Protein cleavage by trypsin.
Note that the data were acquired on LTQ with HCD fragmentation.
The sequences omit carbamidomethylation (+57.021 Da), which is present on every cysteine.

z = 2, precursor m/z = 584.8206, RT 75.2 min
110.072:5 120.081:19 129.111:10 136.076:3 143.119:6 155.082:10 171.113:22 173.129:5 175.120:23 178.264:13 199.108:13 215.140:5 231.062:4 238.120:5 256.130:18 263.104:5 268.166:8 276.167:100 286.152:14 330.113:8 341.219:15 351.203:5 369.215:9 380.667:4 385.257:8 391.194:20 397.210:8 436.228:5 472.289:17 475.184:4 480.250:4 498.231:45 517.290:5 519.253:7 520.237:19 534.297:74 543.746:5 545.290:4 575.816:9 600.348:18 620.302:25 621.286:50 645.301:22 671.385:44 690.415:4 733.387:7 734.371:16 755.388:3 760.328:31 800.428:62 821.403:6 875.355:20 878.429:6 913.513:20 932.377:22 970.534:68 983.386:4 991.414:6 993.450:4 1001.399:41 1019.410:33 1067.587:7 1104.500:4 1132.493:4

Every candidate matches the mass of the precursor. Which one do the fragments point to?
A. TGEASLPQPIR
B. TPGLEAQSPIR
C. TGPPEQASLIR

B. b and y ions matched: 4 for A, 13 for B and 5 for C.

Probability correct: 99%
Interpreted peaks:
* 171.113 = a2
* 175.120 = y1
* 199.108 = b2
* 238.120 = b3-H2O
* 256.130 = b3
* 268.166 = PGL internal
* 341.219 = a4
* 351.203 = b4-H2O
* 369.215 = b4
* 385.257 = y3
* 397.210 = PGLE internal
* 472.289 = y4
* 480.250 = b5-H2O
* 534.297 = y10²⁺
* 575.816 = prec-H2O²⁺
* 600.348 = y5
* 671.385 = y6
* 800.428 = y7
* 913.513 = y8
* 970.534 = y9
* 1067.587 = y10